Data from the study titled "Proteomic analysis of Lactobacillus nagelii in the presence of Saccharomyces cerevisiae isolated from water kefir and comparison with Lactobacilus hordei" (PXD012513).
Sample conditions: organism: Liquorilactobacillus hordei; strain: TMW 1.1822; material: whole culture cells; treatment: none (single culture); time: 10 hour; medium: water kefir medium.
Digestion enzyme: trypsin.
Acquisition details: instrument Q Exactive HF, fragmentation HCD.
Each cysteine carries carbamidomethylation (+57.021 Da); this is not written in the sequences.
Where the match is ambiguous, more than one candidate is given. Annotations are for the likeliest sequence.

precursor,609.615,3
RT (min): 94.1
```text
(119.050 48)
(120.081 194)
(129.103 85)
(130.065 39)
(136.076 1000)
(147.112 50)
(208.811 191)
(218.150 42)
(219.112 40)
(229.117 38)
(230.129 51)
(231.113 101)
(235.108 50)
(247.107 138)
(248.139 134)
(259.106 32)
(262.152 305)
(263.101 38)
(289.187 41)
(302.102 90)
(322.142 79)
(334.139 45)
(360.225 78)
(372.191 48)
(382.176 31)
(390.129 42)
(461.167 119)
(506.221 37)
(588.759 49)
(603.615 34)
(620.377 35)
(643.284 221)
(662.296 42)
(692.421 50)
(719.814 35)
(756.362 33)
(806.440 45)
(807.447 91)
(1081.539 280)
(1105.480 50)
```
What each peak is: {"262.152": "y2 +SR", "506.221": "y4 +ED", "643.284": "y5 +H", "322.142": "y5(2+)", "756.362": "y6 +L", "1105.480": "y9 +ADY", "588.759": "y10(2+) +A", "662.296": "y11(2+) +F", "719.814": "y12(2+) +D", "259.106": "b2-17", "372.191": "b3-17", "248.139": "a2", "603.615": "precursor-18(3+)", "219.112": "int. FA", "229.117": "int. ID", "235.108": "int. DF-28", "263.101": "int. DF", "334.139": "int. DFA", "120.081": "F immonium", "136.076": "Y immonium"}
First choice: QFIDFAADYLHEDSR - secure, 99%
Modifications: none; Molecular formula: C82H115N21O27; Monoisotopic mass: 1825.8271 Da; Intensity explained: 60%; Source protein: Dipeptidase PepV (BSQ49_08040, A0A3Q8CKJ9); Protein positions: 296-310; Taxon: Liquorilactobacillus hordei